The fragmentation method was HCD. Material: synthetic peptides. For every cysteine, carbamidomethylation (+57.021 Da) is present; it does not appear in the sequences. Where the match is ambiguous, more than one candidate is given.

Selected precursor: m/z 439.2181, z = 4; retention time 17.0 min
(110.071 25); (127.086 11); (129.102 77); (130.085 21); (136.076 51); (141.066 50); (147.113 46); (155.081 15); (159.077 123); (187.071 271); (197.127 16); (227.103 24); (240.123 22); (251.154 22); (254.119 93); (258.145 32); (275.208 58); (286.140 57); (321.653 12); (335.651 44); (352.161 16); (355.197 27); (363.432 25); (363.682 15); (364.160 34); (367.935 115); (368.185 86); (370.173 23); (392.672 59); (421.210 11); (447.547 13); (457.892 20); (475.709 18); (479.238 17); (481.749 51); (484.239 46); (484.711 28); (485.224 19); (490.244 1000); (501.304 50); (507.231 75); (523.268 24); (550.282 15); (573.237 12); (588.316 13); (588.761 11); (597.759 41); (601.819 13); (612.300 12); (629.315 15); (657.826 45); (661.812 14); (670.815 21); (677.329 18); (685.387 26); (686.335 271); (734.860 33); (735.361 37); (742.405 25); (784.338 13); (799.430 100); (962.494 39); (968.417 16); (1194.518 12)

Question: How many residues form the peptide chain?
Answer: 18 residues in total.

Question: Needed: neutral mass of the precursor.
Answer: 1752.843 Da = 4 × (m/z − 1.00728).

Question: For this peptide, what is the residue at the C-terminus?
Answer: Lysine, K.

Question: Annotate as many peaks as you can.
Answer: y1 +K (147.113), y2 +K (275.208), y4 +PE (501.304), y4^2 (251.154), y6 +PS (685.387), y7 +G (742.405), y8 +G (799.430), y9 +Y (962.494), y9^2 (481.749), y10^2 +H (550.282), y12^2 +SA (629.315), y13^2 +G (657.826), y14^2 +G (686.335), y14^3 (457.892), y15^2 +P (734.860), y15^3 (490.244), y15^4 (367.935), y16^3 +V (523.268), b2 +GE (187.071), b3 +V (286.140), y1-18 (129.102), y1-17 (130.085), y14-18^2 (677.329), a2 (159.077), a3 (258.145), int(PG-28) (127.086), int(PG) (155.081), int(VP) (197.127), int(PE) (227.103), int(PEK) (355.197), int(PGGSA) (370.173), int(PGGSAH) (507.231), imm H (110.071), imm Y (136.076), y15^4 M+1 (368.185), y15^2 M+1 (735.361)

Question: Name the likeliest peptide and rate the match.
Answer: GEVPGGSAHYGGPSPEKK
Conf.: 0.99
Lower-ranked matches: none